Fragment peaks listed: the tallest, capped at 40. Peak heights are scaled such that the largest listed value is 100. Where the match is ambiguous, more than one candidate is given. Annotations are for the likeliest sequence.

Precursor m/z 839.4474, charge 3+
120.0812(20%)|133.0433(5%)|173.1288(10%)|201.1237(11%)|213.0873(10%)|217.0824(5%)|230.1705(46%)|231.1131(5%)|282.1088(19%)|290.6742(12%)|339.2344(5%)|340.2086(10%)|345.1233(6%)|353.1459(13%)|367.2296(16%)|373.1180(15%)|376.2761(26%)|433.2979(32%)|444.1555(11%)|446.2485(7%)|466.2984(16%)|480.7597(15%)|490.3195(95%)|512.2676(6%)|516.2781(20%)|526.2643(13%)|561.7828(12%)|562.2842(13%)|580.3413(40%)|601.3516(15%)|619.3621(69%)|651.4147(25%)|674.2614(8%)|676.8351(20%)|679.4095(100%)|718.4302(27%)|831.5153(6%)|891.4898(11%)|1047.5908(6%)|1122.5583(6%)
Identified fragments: 376.2761: y1 +K(tmt), 433.2979: y2 +G, 490.3195: y3 +G, 619.3621: y4 +E, 718.4302: y5 +V, 831.5153: y6 +L, 1047.5908: y8 +TD, 367.2296: b1 +(tmt)-H, 466.2984: b2 +V, 580.3413: b3 +N, 290.6742: b3 2+, 679.4095: b4 +V, 340.2086: b4 2+, 891.4898: b6 +PD, 446.2485: b6 2+, 526.2643: b7 2+ +C(cam), 1122.5583: b8 +A, 561.7828: b8 2+, 601.3516: y4-H2O, 676.8351: b10-H2O 2+, 339.2344: a1, 651.4147: a4, 173.1288: int(TV-CO), 201.1237: int(TV), 213.0873: int(PD), 217.0824: int(TD), 373.1180: int(PDC(cam)), 444.1555: int(PDC(cam)A), 120.0812: Imm-F, 133.0433: Imm-C(cam), 230.1705: intact tag, 562.2842: b8 2+ M+1
Candidate sequences:
1. (tmt)-HVNVPDC(cam)AFTVTDLVEGGK(tmt) (prob. 99%)
Modifications: a TMT 6/10/11-plex tag on the N-terminus, carbamidomethylation on C7 and a TMT 6/10/11-plex tag on K19 | Formula: C105[13C]8H180N26[15N]2O34S | Monoisotopic mass: 2515.3147 Da | Precursor mass error: +2.3 ppm | Intensity explained: 89% | Backbone bonds with an ion: 14 of 18 | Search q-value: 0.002 | Peptide ends: one end was not made by the enzyme | Residues the ladder does not order: P5-D6, F9-V11, T12-D13

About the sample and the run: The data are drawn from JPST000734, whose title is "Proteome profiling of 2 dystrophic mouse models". Sampled organism(s): Mus musculus. Recorded for this sample: strain: C57BL/6 background; material: tibialis anterior muscle; health: mixed: healthy and Duchenne muscular dystrophy models; time: 16 weeks of age; multiplexed genotypes: wild type, mdx, mdx52 (3 mice each); fraction: IEF fraction 54. Proteins were cut into peptides with trypsin. Instrument: Q Exactive (fragmentation by HCD).